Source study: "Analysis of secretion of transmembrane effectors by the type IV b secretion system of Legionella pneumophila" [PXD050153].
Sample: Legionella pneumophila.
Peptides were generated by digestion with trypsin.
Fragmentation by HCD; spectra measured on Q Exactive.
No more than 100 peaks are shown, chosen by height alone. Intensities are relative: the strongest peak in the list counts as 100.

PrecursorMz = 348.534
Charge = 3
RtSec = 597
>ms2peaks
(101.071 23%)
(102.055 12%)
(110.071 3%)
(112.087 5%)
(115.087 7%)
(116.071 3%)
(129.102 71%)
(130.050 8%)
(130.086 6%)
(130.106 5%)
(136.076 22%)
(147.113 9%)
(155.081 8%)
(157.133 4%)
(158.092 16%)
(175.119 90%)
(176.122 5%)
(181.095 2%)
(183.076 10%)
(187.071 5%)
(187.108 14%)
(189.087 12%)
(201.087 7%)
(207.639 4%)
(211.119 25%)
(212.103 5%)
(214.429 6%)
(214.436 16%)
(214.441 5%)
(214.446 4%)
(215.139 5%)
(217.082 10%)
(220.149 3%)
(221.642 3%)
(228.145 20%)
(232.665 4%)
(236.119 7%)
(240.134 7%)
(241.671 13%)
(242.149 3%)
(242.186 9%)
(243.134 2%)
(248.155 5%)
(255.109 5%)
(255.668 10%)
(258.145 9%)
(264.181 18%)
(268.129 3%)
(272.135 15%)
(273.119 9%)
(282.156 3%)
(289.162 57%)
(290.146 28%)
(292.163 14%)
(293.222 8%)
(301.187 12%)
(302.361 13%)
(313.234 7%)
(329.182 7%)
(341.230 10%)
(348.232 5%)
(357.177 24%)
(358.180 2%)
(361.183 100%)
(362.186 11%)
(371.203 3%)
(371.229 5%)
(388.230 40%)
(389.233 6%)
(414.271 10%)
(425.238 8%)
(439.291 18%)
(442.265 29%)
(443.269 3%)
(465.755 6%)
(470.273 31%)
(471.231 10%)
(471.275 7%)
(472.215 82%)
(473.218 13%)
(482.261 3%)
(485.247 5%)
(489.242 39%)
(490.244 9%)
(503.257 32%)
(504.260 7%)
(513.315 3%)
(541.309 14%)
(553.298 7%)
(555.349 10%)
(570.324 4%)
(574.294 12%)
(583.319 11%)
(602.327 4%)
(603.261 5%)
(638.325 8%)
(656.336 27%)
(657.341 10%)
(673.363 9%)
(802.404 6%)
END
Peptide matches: {"LKEALQADR": "secure"}
Modified residues: none
Chemical formula: C44H78N14O15
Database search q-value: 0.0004
Neutral mass: 1042.580 Da
Explained peaks:
immonium Q 101.071
immonium E 102.055
immonium R-NH3 112.087
y1-NH3 158.092
y1 175.119
y1 iso1 176.122
y3++ 181.095
y4-H2O++ 236.119
b2 242.186
y2-H2O 272.135
y2-NH3 273.119
y2 290.146
internal KEA 329.182
y3 361.183
y3 iso1 362.186
b3 371.229
a4 414.271
b4-NH3 425.238
b4 442.265
b4 iso1 443.269
y8++ 465.755
y4-H2O 471.231
y4-NH3 472.215
y4-NH3 iso1 473.218
y4 489.242
y4 iso1 490.244
b5 555.349
y5 602.327
y6-NH3 656.336
y6-NH3 iso1 657.341
y6 673.363
y7 802.404